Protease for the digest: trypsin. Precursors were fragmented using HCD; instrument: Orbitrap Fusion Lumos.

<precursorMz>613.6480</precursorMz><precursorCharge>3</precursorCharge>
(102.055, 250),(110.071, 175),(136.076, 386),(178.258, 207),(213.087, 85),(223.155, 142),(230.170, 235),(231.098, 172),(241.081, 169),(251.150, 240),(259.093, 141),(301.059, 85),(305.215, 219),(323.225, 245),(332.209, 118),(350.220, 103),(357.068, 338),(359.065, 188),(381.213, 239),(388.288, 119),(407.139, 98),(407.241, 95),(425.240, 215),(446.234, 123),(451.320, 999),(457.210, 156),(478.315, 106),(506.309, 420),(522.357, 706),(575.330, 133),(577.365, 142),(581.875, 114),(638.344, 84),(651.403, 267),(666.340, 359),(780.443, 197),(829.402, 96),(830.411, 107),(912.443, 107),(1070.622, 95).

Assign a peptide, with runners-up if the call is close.
  HLVGVC(cam)YTEEEAK(tmtpro) [0.99]

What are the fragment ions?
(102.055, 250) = imm. E,(110.071, 175) = imm. H,(136.076, 386) = imm. Y,(178.258, 207) = unknown,(213.087, 85) = TE-H2O internal,(223.155, 142) = a(2)+,(230.170, 235) = unknown,(231.098, 172) = TE internal,(241.081, 169) = EE-H2O internal,(251.150, 240) = b(2)+,(259.093, 141) = EE internal,(301.059, 85) = unknown,(305.215, 219) = cleaved tag,(323.225, 245) = unknown,(332.209, 118) = b(3)-H2O+,(350.220, 103) = b(3)+,(357.068, 338) = unknown,(359.065, 188) = unknown,(381.213, 239) = unknown,(388.288, 119) = unknown,(407.139, 98) = unknown,(407.241, 95) = b(4)+,(425.240, 215) = unknown,(446.234, 123) = unknown,(451.320, 999) = y(1)+,(457.210, 156) = unknown,(478.315, 106) = a(5)+,(506.309, 420) = b(5)+,(522.357, 706) = y(2)+,(575.330, 133) = unknown,(577.365, 142) = unknown,(581.875, 114) = unknown,(638.344, 84) = a(6)+,(651.403, 267) = y(3)+,(666.340, 359) = b(6)+,(780.443, 197) = y(4)+,(829.402, 96) = b(7)+,(830.411, 107) = unknown,(912.443, 107) = b(8)-H2O+,(1070.622, 95) = unknown.

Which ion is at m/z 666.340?
For m/z 666.340, the assignment is b(6)+: the first 6 residues (HLVGVC), charge 1+.

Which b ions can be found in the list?
b2, b3, b4, b5, b6 and b7.